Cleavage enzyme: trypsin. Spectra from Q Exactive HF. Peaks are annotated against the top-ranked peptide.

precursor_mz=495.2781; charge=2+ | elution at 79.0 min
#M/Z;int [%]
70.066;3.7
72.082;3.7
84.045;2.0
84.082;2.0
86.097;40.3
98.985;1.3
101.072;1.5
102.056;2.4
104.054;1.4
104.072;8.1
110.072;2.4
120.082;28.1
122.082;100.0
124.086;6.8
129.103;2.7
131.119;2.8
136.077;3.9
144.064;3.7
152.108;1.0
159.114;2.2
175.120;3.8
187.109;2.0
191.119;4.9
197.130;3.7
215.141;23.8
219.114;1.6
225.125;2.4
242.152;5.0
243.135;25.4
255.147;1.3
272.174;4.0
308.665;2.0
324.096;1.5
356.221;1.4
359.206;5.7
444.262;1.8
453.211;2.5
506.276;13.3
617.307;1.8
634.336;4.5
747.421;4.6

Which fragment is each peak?
70.07 is immonium P; 84.05 is immonium E-H2O; 86.10 is immonium L/I; 101.07 is immonium Q; 102.06 is immonium E; 120.08 is immonium F; 175.12 is y1; 215.14 is a2; 225.13 is b2-H2O; 242.15 is int(LQ); 243.14 is b2; 255.15 is y2-NH3; 272.17 is y2; 308.67 is y5-H2O^2; 356.22 is b3; 359.21 is y3; 506.28 is y4; 617.31 is y5-NH3; 634.34 is y5; 747.42 is y6

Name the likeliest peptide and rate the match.
1. LELQFSPR, very strong

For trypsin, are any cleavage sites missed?
None present.

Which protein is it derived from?
Putative ml domain protein (A0A4D5S511, Ixodes scapularis), residues 77 to 84 (not unique: other genes encoding it, 1).

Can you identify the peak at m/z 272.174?
The peak at m/z 272.174 is assigned to y2, which represents the last 2 residues (PR), charge 1+.

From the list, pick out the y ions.
y1, y2, y3, y4, y5 and y6.